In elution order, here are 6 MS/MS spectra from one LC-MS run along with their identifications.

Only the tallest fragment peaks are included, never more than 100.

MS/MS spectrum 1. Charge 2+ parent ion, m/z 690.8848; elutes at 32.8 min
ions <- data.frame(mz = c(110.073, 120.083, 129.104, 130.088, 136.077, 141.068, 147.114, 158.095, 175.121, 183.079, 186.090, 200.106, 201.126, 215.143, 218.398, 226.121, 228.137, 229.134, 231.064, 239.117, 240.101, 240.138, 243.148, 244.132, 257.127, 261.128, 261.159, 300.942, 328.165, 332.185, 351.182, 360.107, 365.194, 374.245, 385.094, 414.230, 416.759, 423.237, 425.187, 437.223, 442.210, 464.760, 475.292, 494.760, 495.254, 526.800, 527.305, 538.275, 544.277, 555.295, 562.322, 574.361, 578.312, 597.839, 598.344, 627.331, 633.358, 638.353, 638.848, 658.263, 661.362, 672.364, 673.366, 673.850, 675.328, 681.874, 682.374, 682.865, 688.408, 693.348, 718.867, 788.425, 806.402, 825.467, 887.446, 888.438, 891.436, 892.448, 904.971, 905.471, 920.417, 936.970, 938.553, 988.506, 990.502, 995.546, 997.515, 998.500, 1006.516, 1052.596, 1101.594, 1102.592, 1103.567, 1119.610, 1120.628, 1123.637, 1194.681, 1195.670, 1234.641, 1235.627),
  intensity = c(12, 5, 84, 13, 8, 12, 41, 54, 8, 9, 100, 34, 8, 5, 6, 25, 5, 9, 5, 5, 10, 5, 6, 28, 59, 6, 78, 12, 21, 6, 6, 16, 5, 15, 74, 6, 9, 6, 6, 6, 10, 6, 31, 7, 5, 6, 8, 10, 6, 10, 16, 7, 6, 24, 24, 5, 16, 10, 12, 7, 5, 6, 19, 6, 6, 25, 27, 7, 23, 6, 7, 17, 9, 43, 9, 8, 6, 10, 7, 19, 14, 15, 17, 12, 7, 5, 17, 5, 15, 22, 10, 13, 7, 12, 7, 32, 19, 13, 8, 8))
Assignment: NAAANLHNVTINK isolated at M+1 (prob. 99%)
Molecular formula: C58H98N20O19
Organism: Leuconostoc gasicomitatum
Fragment matches: 110.073 = imm H, 129.104 = y1-18, 130.088 = y1-17, 147.114 = y1, 158.095 = a2, 186.090 = b2, 201.126 = VT internal, 215.143 = TI internal, 228.137 = NL internal, 229.134 = a3, 239.117 = b3-18, 240.101 = b3-17, 243.148 = y2-18, 244.132 = y2-17, 257.127 = b3, 261.159 = y2, 328.165 = b4, 351.182 = HNV internal, 374.245 = y3, 425.187 = b5-17, 442.210 = b5, 475.292 = y4, 494.760 = b10-18^2+, 495.254 = b10-17^2+, 526.800 = y9^2+, 527.305 = y9^2+ isotope, 555.295 = b6, 562.322 = y10^2+, 574.361 = y5, 597.839 = y11^2+, 598.344 = y11^2+ isotope, 633.358 = y12^2+, 675.328 = b7-17, 681.874 = p-17^2+, 682.374 = p-17^2+ isotope, 688.408 = y6, 806.402 = b8, 825.467 = y7, 888.438 = b9-17, 905.471 = b9, 938.553 = y8, 988.506 = b10-18, 1006.516 = b10, 1052.596 = y9, 1101.594 = b11-18, 1102.592 = b11-18 isotope, 1119.610 = b11, 1123.637 = y10, 1194.681 = y11

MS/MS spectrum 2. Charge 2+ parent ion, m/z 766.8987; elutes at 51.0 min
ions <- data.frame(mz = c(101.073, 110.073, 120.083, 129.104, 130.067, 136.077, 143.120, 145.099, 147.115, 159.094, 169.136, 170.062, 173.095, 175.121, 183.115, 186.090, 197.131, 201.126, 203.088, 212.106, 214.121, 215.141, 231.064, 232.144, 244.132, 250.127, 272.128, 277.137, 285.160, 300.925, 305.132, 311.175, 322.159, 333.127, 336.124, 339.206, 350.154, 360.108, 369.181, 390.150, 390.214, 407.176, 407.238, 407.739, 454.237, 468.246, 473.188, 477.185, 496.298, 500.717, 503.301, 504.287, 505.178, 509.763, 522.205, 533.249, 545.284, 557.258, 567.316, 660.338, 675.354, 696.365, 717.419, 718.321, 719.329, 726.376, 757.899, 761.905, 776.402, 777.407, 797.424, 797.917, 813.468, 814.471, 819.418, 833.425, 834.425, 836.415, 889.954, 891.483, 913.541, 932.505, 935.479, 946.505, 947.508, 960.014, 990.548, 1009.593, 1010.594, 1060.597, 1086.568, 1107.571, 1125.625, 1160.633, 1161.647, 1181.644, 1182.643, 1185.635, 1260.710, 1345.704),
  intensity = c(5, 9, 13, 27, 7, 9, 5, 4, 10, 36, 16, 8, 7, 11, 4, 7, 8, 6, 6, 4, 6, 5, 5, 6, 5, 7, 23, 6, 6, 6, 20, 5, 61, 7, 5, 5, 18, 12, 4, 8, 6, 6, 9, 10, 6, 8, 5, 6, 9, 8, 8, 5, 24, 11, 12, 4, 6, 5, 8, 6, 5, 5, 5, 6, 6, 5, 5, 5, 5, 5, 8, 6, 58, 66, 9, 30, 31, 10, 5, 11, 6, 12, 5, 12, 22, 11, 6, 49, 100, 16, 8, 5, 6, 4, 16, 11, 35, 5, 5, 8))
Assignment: WYGDPVPNVIQSR isolated at M+2 (prob. 99%)
Molecular formula: C70H103N19O20
Organism: Leuconostoc gasicomitatum
Fragment matches: 101.073 = imm Q, 136.077 = imm Y, 159.094 = imm W, 175.121 = y1, 311.175 = VPN internal, 322.159 = a2, 336.124 = YGD internal, 350.154 = b2, 369.181 = GDPV internal, 390.214 = y3, 407.176 = b3, 407.238 = y7^2+, 407.739 = y7^2+ isotope, 496.298 = y9-18^2+, 503.301 = y4, 522.205 = b4, 813.468 = y7, 814.471 = y7 isotope, 1009.593 = y9, 1010.594 = y9 isotope, 1181.644 = y11, 1182.643 = y11 isotope

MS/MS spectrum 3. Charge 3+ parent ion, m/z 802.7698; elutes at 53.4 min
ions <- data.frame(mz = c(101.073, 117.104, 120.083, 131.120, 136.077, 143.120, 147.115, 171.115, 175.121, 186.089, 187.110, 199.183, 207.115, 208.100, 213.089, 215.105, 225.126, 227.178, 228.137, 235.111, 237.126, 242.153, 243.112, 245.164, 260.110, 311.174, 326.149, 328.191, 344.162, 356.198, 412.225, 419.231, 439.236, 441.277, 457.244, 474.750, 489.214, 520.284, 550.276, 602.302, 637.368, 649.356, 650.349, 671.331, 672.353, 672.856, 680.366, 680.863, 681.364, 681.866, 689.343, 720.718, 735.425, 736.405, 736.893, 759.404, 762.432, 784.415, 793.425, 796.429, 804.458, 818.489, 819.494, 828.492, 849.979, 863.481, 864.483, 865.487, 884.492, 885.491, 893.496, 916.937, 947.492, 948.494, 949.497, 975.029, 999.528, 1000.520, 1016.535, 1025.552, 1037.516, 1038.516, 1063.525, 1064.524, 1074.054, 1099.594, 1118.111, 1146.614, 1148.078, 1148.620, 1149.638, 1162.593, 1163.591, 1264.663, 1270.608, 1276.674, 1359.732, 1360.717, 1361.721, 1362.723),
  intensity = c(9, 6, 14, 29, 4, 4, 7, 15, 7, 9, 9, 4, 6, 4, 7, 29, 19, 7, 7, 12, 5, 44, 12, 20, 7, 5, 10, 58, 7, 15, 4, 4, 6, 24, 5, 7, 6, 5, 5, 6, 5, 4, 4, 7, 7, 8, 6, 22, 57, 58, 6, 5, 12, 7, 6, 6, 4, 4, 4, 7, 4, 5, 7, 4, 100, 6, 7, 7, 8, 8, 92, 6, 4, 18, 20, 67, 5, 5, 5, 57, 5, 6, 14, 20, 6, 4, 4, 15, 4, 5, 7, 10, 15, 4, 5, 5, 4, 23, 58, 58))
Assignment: IGGQTYSPGSALGLRPDAFQTLR isolated at M+1 (prob. 90%)
Molecular formula: C106H169N31O33
Fragment matches: 101.073 = imm Q, 120.083 = imm F, 136.077 = imm Y, 143.120 = a2, 171.115 = b2, 175.121 = y1, 228.137 = b3, 242.153 = ALG internal, 243.112 = GGQ internal, 344.162 = GGQT internal, 356.198 = b4, 439.236 = b5-18, 457.244 = b5, 602.302 = b6-18, 637.368 = y11^2+, 735.425 = y6, 796.429 = p-18^3+, 849.979 = y16^2+, 884.492 = y17-18^2+, 893.496 = y17^2+, 975.029 = y18^2+, 1025.552 = y19^2+, 1146.614 = y22^2+

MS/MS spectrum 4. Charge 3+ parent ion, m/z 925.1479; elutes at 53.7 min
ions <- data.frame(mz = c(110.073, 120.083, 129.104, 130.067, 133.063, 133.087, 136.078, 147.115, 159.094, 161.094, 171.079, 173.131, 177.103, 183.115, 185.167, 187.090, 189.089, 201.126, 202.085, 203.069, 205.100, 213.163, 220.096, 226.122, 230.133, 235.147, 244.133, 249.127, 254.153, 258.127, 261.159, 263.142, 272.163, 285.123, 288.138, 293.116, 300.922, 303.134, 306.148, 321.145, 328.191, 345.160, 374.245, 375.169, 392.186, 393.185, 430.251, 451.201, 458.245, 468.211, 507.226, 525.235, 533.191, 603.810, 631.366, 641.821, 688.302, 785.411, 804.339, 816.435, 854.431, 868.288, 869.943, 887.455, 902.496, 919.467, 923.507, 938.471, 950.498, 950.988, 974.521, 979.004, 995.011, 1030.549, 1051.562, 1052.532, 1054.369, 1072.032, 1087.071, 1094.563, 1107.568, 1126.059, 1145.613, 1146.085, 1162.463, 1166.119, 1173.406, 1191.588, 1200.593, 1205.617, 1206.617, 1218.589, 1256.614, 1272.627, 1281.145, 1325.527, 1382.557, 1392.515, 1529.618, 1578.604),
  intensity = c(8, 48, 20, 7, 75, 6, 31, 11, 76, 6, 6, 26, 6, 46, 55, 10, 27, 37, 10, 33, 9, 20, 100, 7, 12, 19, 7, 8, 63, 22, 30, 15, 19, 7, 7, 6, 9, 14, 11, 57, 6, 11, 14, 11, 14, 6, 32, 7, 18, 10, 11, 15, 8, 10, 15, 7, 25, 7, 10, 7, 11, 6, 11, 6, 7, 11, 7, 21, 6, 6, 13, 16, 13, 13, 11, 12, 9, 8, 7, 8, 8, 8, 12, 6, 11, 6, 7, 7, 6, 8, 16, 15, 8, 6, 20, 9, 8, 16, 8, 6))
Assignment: LVDN(+0.98)GTALIHGITGQHDGAGVDAWINK (prob. 98%)
Molecular formula: C121H189N35O40
Fragment matches: 110.073 = imm H, 129.104 = y1-18, 147.115 = y1, 159.094 = imm W, 185.167 = a2, 213.163 = b2, 244.133 = y2-17, 254.153 = GIT-18 internal, 261.159 = y2, 272.163 = GIT internal, 328.191 = b3, 374.245 = y3, 631.366 = y5, 641.821 = y12^2+, 785.411 = b8, 854.431 = y25^3+, 869.943 = y17^2+, 887.455 = y26^3+, 902.496 = y8, 919.467 = p-17^3+, 938.471 = y18^2+, 995.011 = y19^2+, 1030.549 = y10, 1051.562 = y20^2+, 1072.032 = b22^2+, 1087.071 = y21^2+, 1107.568 = b23^2+, 1166.119 = y23^2+, 1191.588 = b24-18^2+, 1200.593 = b24^2+, 1272.627 = y25-17^2+, 1281.145 = y25^2+

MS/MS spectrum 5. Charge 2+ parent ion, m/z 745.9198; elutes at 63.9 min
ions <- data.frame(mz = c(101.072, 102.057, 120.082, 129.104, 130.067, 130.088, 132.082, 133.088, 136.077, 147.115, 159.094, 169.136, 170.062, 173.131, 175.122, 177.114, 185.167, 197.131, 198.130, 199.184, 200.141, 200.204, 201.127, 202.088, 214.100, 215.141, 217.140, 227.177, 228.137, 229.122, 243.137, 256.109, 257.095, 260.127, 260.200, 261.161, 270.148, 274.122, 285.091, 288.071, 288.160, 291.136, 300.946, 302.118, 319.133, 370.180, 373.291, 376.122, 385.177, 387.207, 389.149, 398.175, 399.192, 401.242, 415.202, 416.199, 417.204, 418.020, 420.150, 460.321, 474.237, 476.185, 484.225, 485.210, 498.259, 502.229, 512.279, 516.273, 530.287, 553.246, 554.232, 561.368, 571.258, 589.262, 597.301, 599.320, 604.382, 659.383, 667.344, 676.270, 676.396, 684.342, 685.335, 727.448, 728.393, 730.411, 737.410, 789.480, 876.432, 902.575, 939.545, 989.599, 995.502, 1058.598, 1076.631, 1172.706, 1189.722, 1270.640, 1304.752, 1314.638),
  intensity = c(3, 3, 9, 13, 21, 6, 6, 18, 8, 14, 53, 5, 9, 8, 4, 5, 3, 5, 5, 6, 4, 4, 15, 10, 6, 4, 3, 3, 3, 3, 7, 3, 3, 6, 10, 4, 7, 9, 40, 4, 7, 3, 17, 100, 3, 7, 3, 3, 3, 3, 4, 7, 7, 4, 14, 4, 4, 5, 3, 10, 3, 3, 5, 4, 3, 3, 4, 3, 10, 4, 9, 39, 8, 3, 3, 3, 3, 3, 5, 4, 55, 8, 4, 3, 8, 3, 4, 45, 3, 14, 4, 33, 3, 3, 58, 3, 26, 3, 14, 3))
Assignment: WDISSLIN(+0.98)TSLIK (prob. 99%)
Molecular formula: C68H111N15O22
Organism: Leuconostoc gelidum
Fragment matches: 129.104 = y1-18, 130.088 = y1-17, 147.115 = y1, 159.094 = imm W, 173.131 = IS-28 internal, 199.184 = LI-28 internal, 201.127 = IS internal, 227.177 = LI internal, 229.122 = DI internal, 260.200 = y2, 270.148 = ISS-18 internal, 274.122 = a2, 288.160 = ISS internal, 302.118 = b2, 387.207 = a3, 401.242 = ISSL internal, 415.202 = b3, 417.204 = IN(+0.98)TS internal, 460.321 = y4, 484.225 = b4-18, 561.368 = y5, 571.258 = b5-18, 676.396 = y6, 684.342 = b6-18, 737.410 = p-17^2+, 789.480 = y7, 902.575 = y8, 989.599 = y9, 1076.631 = y10, 1189.722 = y11, 1304.752 = y12

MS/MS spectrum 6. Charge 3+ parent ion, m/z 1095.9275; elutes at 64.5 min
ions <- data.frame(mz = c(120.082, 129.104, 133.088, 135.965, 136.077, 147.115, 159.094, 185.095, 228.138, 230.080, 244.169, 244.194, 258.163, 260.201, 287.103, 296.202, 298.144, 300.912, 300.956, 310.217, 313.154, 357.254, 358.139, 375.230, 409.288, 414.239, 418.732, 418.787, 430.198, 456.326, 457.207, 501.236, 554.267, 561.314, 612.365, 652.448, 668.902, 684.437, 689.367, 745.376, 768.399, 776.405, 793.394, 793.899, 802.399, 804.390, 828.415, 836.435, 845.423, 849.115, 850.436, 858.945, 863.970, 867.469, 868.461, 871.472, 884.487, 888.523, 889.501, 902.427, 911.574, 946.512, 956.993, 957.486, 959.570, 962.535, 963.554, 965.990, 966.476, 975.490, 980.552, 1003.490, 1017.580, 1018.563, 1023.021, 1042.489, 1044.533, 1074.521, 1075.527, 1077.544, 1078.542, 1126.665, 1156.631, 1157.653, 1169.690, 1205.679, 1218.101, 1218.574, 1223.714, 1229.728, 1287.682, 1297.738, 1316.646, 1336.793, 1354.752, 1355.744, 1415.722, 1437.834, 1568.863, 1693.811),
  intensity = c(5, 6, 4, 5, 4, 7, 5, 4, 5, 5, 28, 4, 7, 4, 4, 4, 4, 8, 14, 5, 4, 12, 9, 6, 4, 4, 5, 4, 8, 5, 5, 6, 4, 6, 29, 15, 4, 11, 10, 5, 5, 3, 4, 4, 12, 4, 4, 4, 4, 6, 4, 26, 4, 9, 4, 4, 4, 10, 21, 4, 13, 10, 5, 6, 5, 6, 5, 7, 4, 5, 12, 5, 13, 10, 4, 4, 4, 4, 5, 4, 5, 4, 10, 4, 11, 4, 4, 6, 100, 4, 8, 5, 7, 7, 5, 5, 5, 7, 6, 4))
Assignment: KGDIFQSLGPLMSDNLMTLPSQGTTPVVLPK isolated at M+1 (prob. 98%)
Molecular formula: C146H242N36O45S2
Organism: Leuconostoc gasicomitatum
Fragment matches: 120.082 = imm F, 129.104 = y1-18, 147.115 = y1, 185.095 = PS internal, 228.138 = NL internal, 230.080 = DN internal, 244.169 = y2, 296.202 = PVV internal, 310.217 = VLP internal, 313.154 = PSQ internal, 357.254 = y3, 409.288 = PVVL internal, 414.239 = b4, 430.198 = SDNL internal, 456.326 = y4, 561.314 = b5, 612.365 = y12^2+, 652.448 = y6, 668.902 = y13^2+, 689.367 = b6, 745.376 = b14^2+, 776.405 = b7, 793.394 = b15-18^2+, 793.899 = b15-17^2+, 802.399 = b15^2+, 850.436 = b16-17^2+, 858.945 = b16^2+, 871.472 = b8-18, 889.501 = y17-18^2+, 911.574 = y9, 946.512 = b9, 965.990 = b18-18^2+, 966.476 = b18-17^2+, 1023.021 = b19-17^2+, 1126.665 = y11, 1156.631 = b11, 1205.679 = y12-18, 1223.714 = y12, 1287.682 = b12, 1336.793 = y13, 1437.834 = y14, 1568.863 = y15

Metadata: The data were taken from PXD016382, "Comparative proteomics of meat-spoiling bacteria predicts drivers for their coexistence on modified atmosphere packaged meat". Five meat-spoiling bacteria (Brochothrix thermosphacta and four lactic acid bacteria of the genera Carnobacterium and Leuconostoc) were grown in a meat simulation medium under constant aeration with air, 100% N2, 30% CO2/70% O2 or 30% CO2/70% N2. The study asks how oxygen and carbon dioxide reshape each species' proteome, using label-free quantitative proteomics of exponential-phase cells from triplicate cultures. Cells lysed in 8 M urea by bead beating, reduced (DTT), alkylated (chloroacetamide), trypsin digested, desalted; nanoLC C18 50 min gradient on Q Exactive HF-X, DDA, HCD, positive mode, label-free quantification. Recorded for this sample: material: bacterial cells; medium: meat simulation medium; time: exponential growth phase. Cleavage enzyme: trypsin. Setup: Q Exactive HF-X, HCD.